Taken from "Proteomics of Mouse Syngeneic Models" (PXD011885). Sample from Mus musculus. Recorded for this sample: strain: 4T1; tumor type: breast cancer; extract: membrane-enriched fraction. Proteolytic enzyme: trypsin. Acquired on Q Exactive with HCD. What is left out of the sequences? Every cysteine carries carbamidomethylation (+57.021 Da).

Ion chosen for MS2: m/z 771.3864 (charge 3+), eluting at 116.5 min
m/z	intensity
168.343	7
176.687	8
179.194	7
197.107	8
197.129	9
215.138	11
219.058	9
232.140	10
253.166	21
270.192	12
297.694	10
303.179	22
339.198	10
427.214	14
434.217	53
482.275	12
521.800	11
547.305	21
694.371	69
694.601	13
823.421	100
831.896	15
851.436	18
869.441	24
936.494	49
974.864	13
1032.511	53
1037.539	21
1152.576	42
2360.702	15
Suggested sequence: LRPDVNSSYQDTLEFLMAGR
Probability: 99%
Formula: C100H158N28O33S; Monoisotopic mass: 2311.1267 Da; Error: +4.6 ppm; Matched intensity: 80%; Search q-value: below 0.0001; Protein match: FERM, ARHGEF and pleckstrin domain-containing protein 1 (Farp1, F8VPU2); Protein positions: 280-299
Peaks accounted for: 232.14 -> y2 | 303.18 -> y3 | 434.22 -> y4 | 547.31 -> y5 | 694.37 -> y6 | 823.42 -> y7 | 936.49 -> y8 | 1037.54 -> y9 | 1152.58 -> y10 | 270.19 -> b2 | 482.28 -> b4 | 869.44 -> b8 | 1032.51 -> b9 | 253.17 -> b2-17 | 851.44 -> b8-18 | 197.13 -> internal TL-18 | 215.14 -> internal TL